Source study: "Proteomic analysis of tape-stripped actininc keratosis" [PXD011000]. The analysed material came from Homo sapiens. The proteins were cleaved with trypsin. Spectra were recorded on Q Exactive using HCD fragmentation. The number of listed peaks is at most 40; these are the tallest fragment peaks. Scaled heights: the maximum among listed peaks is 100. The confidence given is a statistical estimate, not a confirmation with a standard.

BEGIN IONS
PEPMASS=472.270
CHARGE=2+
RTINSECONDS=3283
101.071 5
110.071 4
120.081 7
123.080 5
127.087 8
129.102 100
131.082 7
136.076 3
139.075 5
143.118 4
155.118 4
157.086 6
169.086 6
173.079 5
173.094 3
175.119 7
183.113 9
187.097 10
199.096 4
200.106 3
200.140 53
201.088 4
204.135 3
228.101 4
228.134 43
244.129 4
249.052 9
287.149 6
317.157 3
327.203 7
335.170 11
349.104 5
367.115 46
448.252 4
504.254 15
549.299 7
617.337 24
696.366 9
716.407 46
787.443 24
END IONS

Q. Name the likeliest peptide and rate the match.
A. [Carbamidomethyl]-VAVLSQNR
Probability correct: 0.85

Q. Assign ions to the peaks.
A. y1 175.119, y4 504.254, y5 617.337, y6 716.407, y7 787.443, b2 228.134, b3 327.203, a1 129.102, a2 200.140, Imm-Q 101.071

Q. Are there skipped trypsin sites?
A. No.